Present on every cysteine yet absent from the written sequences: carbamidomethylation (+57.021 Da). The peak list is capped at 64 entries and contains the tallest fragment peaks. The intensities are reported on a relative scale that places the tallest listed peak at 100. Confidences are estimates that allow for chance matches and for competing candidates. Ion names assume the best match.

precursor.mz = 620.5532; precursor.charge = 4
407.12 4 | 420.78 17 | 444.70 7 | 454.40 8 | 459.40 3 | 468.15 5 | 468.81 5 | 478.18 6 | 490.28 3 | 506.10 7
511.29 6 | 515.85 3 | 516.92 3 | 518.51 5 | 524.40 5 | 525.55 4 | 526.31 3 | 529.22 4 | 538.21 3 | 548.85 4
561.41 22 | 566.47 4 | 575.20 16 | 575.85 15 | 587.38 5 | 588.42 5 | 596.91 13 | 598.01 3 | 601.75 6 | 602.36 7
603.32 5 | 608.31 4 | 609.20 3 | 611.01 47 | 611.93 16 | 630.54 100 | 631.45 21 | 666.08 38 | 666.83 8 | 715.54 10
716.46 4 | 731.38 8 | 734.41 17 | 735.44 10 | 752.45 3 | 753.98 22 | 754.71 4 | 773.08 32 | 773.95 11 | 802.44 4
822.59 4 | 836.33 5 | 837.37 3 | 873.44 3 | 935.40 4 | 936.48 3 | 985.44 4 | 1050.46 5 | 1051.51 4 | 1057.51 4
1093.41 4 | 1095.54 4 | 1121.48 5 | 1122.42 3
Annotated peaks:
* 630.54 = y(10)++
* 420.78 = y(10)+++
* 666.08 = y(11)++ +A
* 715.54 = y(12)++ +V
* 773.08 = y(13)++ +D
* 822.59 = y(14)++ +V
* 753.98 = y(19)+++
* 608.31 = b(5)
* 836.33 = b(7) +DI
* 935.40 = b(8) +V
* 1050.46 = b(9) +D
* 575.20 = b(10)++ +V
* 611.01 = b(11)++ +A
* 873.44 = y(7)-H2O
* 837.37 = b(7) M+1
* 1051.51 = b(9) M+1
Sequence: GYSYHDIVDVAPDRLPNYEQK
Match probability: 0.90
Lower-ranked matches: none
Molecular formula: C111H163N29O36
Monoisotopic mass: 2478.1816 Da
Mass error: +0.9 ppm
Matched intensity: 50%
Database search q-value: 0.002
Organism: Ceratopteris richardii
Measured neutral mass: 2478.184 Da
Order not fixed by the main ion series: G1-Y2, S3-H5, D6-I7, P12-K21

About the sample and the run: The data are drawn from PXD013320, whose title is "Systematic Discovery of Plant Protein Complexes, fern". The sample analysed here came from Ceratopteris richardii. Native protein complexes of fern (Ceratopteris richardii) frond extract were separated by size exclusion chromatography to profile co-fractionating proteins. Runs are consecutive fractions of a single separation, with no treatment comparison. Conditions of this sample: run type: fraction series; material: frond extract; extract: native extract, size exclusion chromatography. Digestion was done with trypsin. Data were collected on Orbitrap Fusion. Fragment masses are of low resolution, good to about 0.5 m/z.